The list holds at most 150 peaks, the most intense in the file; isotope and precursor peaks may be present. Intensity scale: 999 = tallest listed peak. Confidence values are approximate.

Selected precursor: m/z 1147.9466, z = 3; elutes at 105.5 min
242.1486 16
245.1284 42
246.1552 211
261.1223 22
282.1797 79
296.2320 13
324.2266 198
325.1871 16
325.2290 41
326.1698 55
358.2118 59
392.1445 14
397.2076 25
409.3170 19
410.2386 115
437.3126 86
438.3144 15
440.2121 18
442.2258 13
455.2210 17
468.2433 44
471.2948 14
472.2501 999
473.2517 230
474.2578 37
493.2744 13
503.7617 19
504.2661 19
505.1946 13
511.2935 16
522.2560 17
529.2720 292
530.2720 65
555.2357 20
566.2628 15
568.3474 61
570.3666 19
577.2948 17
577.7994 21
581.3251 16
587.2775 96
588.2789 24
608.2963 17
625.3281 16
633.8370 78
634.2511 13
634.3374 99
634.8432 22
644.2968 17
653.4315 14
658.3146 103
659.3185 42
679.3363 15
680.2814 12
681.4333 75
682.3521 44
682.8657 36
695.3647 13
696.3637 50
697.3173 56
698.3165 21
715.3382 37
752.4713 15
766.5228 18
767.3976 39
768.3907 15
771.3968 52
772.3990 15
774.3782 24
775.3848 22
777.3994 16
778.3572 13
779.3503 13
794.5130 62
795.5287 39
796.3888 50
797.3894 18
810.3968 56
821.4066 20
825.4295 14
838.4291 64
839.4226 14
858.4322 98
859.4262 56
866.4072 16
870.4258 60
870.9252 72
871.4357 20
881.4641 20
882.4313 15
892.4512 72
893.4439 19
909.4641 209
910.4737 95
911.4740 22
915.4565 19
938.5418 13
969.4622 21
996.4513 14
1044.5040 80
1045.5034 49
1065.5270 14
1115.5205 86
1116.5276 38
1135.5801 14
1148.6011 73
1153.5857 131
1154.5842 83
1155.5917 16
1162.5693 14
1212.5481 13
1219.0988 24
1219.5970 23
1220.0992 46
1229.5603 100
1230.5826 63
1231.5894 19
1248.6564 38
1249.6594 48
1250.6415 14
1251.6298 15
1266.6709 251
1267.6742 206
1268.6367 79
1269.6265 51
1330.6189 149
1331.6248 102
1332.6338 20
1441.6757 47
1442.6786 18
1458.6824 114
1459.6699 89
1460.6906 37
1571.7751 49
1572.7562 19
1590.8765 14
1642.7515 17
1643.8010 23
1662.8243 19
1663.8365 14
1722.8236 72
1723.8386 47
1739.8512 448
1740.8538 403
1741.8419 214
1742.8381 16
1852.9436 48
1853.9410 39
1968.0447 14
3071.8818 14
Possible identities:
  LVDNPLDAAPFLPLLLPALQTNAE(cam)SIADPEAR | moderate
Precursor neutral mass: 3440.818 Da
Fragment assignments: 242.1486: int LQ | 245.1284: int PF | 246.1552: y2 | 282.1797: int LPA | 324.2266: int LPL | 325.1871: int NPL | 325.2290: int LPL iso1 | 326.1698: int PLD | 358.2118: int PFL | 397.2076: int PLDA | 410.2386: int PALQ | 437.3126: int LPLL | 438.3144: int LPLL iso1 | 440.2121: int DNPL | 442.2258: b4 | 455.2210: y4-17 | 468.2433: int PLDAA | 471.2948: int FLPL | 472.2501: y4 | 473.2517: y4 iso1 | 474.2578: y4 iso2 | 522.2560: b5-17 | 568.3474: int PFLPL | 587.2775: y5 | 588.2789: y5 iso1 | 625.3281: int PALQTN | 658.3146: y6 | 659.3185: y6 iso1 | 681.4333: int PFLPLL | 767.3976: b7 | 771.3968: y7 | 772.3990: y7 iso1 | 821.4066: b8-17 | 838.4291: b8 | 858.4322: y8 | 870.4258: y16^2 | 870.9252: y16^2 iso1 | 909.4641: b9 | 910.4737: b9 iso1 | 911.4740: b9 iso2 | 1044.5040: y9 | 1045.5034: y9 iso1 | 1115.5205: y10 | 1116.5276: y10 iso1 | 1135.5801: b11-18 | 1153.5857: b11 | 1154.5842: b11 iso1 | 1155.5917: b11 iso2 | 1212.5481: y11-17 | 1229.5603: y11 | 1248.6564: b12-18 | 1249.6594: b12-18 iso1 | 1266.6709: b12 | 1267.6742: b12 iso1 | 1330.6189: y12 | 1331.6248: y12 iso1 | 1332.6338: y12 iso2 | 1458.6824: y13 | 1571.7751: y14 | 1722.8236: y16-17 | 1723.8386: y16-17 iso1 | 1739.8512: y16 | 1740.8538: y16 iso1 | 1852.9436: y17 | 1853.9410: y17 iso1

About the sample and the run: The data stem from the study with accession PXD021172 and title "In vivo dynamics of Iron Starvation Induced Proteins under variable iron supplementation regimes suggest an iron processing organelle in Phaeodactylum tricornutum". Sample origin: Phaeodactylum tricornutum. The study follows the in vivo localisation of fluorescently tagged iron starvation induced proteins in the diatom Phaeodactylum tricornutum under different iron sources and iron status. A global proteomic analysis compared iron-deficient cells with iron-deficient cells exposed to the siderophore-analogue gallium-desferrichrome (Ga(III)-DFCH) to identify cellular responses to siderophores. Sample details: material: cells. Proteolysis: trypsin. The peptides were measured on Q Exactive Plus.